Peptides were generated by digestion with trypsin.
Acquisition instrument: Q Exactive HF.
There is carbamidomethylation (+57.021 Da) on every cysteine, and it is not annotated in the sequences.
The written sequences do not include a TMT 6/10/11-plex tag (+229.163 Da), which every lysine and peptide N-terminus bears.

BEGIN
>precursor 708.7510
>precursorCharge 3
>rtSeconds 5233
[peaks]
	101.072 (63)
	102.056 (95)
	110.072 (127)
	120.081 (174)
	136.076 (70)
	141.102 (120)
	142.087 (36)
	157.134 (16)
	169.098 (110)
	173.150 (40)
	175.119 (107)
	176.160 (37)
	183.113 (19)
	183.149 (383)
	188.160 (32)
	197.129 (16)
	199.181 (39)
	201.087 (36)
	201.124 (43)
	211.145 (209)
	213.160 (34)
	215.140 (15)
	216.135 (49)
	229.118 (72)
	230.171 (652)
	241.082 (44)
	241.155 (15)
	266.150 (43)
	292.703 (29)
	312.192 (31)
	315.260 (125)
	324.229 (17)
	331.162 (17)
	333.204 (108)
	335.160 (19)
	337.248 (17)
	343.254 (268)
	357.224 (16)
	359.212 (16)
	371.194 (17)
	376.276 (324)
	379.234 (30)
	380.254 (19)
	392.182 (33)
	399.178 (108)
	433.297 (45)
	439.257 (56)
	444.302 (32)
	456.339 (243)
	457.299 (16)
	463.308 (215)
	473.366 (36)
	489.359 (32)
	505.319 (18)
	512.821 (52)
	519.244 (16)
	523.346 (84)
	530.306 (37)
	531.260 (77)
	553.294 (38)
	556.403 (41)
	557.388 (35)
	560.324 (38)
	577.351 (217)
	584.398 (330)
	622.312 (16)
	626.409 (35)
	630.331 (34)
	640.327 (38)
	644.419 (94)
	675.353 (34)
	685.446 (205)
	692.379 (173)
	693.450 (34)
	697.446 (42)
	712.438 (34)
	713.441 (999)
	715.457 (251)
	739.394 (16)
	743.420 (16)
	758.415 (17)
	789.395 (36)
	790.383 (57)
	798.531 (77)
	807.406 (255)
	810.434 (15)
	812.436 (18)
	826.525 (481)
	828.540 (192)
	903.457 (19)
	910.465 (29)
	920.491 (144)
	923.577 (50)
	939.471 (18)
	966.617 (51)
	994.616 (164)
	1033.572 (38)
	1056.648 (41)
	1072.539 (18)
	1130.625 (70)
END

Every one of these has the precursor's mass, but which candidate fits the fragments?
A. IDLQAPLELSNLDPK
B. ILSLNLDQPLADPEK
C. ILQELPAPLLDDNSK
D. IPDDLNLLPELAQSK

C; ILQELPAPLLDDNSK. How many b and y ions match? 2 for A, 4 for B, 15 for C and 3 for D.

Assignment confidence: confident, 99%
Annotation: {"imm(Q)": 101.072, "imm(E)": 102.056, "internal-PA-CO": 141.102, "internal-PA": 169.098, "internal-LP-CO": 183.149, "internal-LD-CO": 201.124, "internal-LP": 211.145, "internal-LD": 229.118, "cleaved tag": 230.171, "internal-PAP": 266.150, "a1": 315.260, "internal-PLL": 324.229, "b1": 343.254, "internal-LQE": 371.194, "y1": 376.276, "internal-LPAP": 379.234, "internal-PLLD": 439.257, "b2": 456.339, "y2": 463.308, "a3": 556.403, "y3-NH3": 560.324, "y3": 577.351, "b3": 584.398, "y4-NH3": 675.353, "a4": 685.446, "y4": 692.379, "b4": 713.441, "y5-H2O": 789.395, "y5-NH3": 790.383, "a5": 798.531, "y5": 807.406, "b5": 826.525, "y6-NH3": 903.457, "y6": 920.491, "b6": 923.577, "a7": 966.617, "b7": 994.616, "y7": 1033.572, "y8": 1130.625}